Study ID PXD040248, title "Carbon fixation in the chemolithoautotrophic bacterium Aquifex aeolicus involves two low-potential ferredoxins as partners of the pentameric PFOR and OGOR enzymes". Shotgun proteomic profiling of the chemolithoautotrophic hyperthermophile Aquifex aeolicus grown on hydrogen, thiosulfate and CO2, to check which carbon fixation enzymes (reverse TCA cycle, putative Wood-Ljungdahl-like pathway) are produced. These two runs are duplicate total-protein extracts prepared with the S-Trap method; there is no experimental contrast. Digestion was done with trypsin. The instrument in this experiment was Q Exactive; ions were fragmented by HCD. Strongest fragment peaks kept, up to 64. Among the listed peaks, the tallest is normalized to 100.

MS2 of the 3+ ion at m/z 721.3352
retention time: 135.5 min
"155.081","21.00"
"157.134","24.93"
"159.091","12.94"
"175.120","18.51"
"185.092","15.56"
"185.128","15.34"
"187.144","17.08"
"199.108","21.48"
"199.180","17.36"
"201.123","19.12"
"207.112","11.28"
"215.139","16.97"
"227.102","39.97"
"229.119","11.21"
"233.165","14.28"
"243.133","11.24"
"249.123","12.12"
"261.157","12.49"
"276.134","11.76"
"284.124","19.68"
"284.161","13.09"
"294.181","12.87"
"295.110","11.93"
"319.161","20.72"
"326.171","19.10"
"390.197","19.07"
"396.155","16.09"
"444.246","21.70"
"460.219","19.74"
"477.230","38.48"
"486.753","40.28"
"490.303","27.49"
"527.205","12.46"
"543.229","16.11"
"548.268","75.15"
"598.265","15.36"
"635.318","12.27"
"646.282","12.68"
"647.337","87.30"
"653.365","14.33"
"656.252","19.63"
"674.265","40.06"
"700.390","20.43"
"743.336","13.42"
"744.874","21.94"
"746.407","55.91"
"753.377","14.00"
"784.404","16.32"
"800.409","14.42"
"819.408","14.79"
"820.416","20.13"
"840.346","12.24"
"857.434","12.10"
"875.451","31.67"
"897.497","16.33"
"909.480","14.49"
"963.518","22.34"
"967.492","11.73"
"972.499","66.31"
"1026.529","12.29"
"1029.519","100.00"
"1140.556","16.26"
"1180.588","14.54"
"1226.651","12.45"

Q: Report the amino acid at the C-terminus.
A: K (lysine).

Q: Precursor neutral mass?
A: (m/z − 1.00728) × 3 = 2160.984 Da.

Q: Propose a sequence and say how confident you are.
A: FTM(ox)FMPSFQGPEVVASAGDK, fairly high, 95%

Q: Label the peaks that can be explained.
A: y3 = 319.161 | y4 = 390.197 | y5 = 477.230 | y6 = 548.268 | y7 = 647.337 | y8 = 746.407 | y9 = 875.451 | y10 = 972.499 | y10^2 = 486.753 | y11 = 1029.519 | y15^2 = 744.874 | b2 = 249.123 | b3 = 396.155 | b4 = 543.229 | b5 = 674.265 | y9-H2O = 857.434 | y12-NH3 = 1140.556 | b5-H2O = 656.252 | b7-H2O = 840.346 | internal GP = 155.081 | internal PS = 185.092 | internal PE-CO = 199.108 | internal EV-CO = 201.123 | internal PE = 227.102 | internal EV = 229.119 | internal FQ = 276.134 | internal GPE = 284.124 | internal M(ox)F = 295.110 | internal PEV = 326.171 | internal PSFQ = 460.219

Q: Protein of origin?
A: Sulfide-quinone reductase (sqr, O67931), residues 247 to 266.

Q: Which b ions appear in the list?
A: b2, b3, b4 and b5.

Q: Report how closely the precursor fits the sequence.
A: The mass error is -1.0 ppm, as the calculated m/z is 721.3359.

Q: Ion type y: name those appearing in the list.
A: y3, y4, y5, y6, y7, y8, y9, y10, y11 and y15.